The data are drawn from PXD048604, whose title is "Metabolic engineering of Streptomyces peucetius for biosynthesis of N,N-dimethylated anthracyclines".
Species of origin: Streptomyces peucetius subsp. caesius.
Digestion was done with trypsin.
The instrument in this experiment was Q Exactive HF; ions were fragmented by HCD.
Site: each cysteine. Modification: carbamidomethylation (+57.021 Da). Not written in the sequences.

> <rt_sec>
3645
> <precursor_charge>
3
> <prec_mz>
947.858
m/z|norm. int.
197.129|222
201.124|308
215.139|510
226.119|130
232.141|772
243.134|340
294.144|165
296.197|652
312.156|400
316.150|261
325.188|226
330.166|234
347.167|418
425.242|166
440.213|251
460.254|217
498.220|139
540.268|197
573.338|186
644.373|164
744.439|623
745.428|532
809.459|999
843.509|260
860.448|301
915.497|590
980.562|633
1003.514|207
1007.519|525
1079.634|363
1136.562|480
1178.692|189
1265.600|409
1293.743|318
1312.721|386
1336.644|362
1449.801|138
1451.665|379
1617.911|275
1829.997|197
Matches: {"VTLLEANTGLPDPAGVDVVHVGTAVQLR": "good, 90%"}
Chemical formula: C125H209N35O40 | Calculated mass: 2840.5396 Da | Matched intensity: 51% | Bonds covered: 10 of 27 | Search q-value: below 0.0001 | Measured neutral mass: 2840.552 Da | Order not shown by the fragments: V1-T2, L3-L10, P11-D12, P13-A14, G15-V16, G22-R28
Explained peaks:
y16++: 809.459
b3-H2O: 296.197
y9: 980.562
y7: 744.439
y18++: 915.497
int. TL: 215.139
y26-NH3++: 1312.721
y10: 1079.634
y12: 1293.743
b2: 201.124
y16: 1617.911
y8: 843.509
int. PAGVD: 440.213
int. PAGV: 325.188
int. TL-H2O: 197.129
y18: 1829.997
y11: 1178.692
y14: 1449.801
int. PAG: 226.119
Likely also present: ELSLDAEEFDTALIDGR/2 at m/z 947.46, with y2 232.141, b2 243.134, b3 330.166, y3 347.167, y4 460.254, y5 573.338, y6 644.373, y8 860.448, y9 1007.519, y10 1136.562, y11 1265.600, y12 1336.644, y13 1451.665